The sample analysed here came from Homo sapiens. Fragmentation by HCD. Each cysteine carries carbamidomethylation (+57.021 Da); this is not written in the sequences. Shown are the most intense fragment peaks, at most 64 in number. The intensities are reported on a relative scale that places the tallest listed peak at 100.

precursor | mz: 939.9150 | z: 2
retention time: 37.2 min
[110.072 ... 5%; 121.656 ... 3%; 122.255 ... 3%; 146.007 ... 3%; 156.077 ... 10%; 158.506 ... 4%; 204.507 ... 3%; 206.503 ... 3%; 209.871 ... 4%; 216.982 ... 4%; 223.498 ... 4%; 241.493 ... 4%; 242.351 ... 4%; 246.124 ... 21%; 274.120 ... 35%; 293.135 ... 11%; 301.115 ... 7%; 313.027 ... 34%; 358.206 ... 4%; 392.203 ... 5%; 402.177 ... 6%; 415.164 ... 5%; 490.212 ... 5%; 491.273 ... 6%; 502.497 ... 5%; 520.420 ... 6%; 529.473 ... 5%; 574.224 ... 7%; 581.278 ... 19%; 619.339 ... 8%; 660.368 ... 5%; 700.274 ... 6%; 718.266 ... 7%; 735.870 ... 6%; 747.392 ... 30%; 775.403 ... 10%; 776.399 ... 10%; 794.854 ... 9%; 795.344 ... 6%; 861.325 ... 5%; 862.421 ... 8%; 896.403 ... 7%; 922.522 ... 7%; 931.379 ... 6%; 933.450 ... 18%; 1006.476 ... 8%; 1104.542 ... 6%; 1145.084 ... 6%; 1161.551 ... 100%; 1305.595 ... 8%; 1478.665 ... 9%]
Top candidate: SWQGDGSPMAN(deam)GAGAVVHH (prob. 0.99)
Formula: C79H115N25O27S | Theoretical neutral mass: 1877.8115 Da | Mass error: +2.1 ppm | Intensity explained: 63% | Cleavages seen: 13 of 18 | Source protein: Epsin-3 (EPN3, Q9H201) | Species: Homo sapiens
Labelled peaks: 110.072 immonium H, 156.077 y(1), 246.124 a(2), 274.120 b(2), 293.135 y(2), 301.115 internal QGD, 392.203 y(3), 402.177 b(3), 415.164 internal PMAN(deam), 491.273 y(4), 574.224 b(5), 581.278 y(12)++, 619.339 y(6), 700.274 b(7)-H2O, 747.392 y(8), 794.854 y(17)-NH3++, 862.421 y(9), 896.403 y(18)++, 933.450 y(10), 1161.551 y(12), 1305.595 y(14)